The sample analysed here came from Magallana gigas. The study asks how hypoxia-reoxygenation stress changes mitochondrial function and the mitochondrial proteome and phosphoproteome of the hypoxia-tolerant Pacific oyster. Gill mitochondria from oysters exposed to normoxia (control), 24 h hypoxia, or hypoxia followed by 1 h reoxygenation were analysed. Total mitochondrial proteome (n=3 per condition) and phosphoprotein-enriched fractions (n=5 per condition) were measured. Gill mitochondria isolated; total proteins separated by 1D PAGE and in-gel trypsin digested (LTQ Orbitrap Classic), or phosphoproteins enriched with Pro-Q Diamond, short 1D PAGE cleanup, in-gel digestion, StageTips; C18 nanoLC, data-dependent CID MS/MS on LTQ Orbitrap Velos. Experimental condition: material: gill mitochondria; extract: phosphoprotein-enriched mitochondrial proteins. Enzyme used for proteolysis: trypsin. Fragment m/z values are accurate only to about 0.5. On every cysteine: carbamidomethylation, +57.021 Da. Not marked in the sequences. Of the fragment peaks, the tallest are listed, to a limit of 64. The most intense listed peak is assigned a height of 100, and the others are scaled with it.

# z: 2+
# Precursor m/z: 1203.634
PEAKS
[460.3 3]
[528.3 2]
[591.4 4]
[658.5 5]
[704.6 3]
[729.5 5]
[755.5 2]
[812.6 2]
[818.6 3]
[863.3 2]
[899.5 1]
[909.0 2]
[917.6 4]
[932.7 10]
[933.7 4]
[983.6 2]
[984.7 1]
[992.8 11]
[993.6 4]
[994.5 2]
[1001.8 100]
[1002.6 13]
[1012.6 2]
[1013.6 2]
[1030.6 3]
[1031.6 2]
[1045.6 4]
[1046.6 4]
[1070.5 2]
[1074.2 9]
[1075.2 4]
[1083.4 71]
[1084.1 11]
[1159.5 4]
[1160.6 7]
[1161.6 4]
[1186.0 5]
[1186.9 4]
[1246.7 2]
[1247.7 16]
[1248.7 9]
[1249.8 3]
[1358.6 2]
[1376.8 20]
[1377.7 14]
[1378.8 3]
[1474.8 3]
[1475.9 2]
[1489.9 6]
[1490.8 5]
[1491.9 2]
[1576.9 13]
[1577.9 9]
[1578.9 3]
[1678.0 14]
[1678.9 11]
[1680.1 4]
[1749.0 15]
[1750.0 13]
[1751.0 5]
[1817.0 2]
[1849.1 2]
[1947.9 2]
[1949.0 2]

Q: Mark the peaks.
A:
y19^2: 1001.8
y20^2: 1083.4
y12: 1376.8
y11: 1247.7
y16: 1749.0
y12 isotope: 1377.7
y15: 1678.0
y14: 1576.9
y16 isotope: 1750.0
y19-H2O^2: 992.8
y15 isotope: 1678.9
y8: 932.7
y20-H2O^2: 1074.2
y14 isotope: 1577.9
y11 isotope: 1248.7
y10: 1160.6
y13: 1489.9
b6: 658.5
b7: 729.5
y13 isotope: 1490.8
y8 isotope: 933.7
y10 isotope: 1161.6
y5: 591.4
y9: 1045.6
b9: 917.6
b10: 1030.6
y6: 704.6
y7: 818.6
y4: 460.3
b14: 1474.8
b10 isotope: 1031.6
b14 isotope: 1475.9
b10-H2O: 1012.6
b8-H2O: 812.6
b12: 1246.7
b9-H2O: 899.5

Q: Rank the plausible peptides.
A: IQYPGVATSIESDINNLMTVLK
Assignment confidence: firm

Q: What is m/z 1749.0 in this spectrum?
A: At m/z 1749.0: y16, corresponding to the last 16 residues (ATSIESDINNLMTVLK), charge 1+.